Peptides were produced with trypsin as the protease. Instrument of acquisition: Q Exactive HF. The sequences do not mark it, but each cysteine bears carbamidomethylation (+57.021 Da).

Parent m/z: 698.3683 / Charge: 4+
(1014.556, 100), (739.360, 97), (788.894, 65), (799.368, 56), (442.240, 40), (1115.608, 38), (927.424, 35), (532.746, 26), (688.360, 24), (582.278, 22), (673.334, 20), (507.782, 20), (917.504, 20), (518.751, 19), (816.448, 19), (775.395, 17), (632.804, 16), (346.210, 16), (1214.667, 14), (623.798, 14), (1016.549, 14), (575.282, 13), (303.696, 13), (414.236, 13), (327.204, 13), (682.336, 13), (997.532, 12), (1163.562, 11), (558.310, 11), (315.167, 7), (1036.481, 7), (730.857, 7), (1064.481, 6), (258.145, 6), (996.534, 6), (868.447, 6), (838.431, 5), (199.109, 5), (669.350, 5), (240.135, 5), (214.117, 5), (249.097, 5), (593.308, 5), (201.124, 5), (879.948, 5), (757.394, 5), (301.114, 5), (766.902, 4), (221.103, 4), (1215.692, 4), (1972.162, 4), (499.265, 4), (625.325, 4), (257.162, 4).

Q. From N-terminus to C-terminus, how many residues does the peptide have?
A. 26 residues long.

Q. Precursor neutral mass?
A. 2789.444 Da, calculated as (m/z − 1.00728) × 4.

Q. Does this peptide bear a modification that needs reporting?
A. The answer is yes: deamidation on N4.

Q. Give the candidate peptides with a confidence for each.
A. LRGN[Deamidated]GQGDQHVTVNVVTPTKLNDAQK
Confidence in the match: 95%

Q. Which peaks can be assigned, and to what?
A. 1014.556 = y9, 739.360 = b14++, 788.894 = b15++, 799.368 = b8, 442.240 = b4, 1115.608 = y10, 927.424 = b9, 532.746 = b10++, 688.360 = y6, 582.278 = b11++, 673.334 = b13-H2O++, 507.782 = y9++, 917.504 = y8, 816.448 = y7, 632.804 = b12++, 346.210 = y3, 1214.667 = y11, 623.798 = b12-H2O++, 575.282 = y5, 414.236 = internal VTVN, 327.204 = internal PTK, 682.336 = b13++, 997.532 = y9-NH3, 1163.562 = b11, 558.310 = y10++, 315.167 = internal TVN, 730.857 = b14-NH3++, 1064.481 = b10, 258.145 = y2-NH3, 996.534 = y18++, 838.431 = b16++, 199.109 = internal TP, 214.117 = internal VN, 201.124 = internal VT, 879.948 = b17-H2O++, 301.114 = internal N[Deamidated]GQ, 499.265 = b5, 625.325 = b18+++, 257.162 = y2-H2O

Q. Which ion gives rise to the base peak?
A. The signal at m/z 1014.556 corresponds to y9, namely the last 9 residues (PTKLNDAQK), charge 1+.

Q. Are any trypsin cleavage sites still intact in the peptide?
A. 2: after R2 and K20.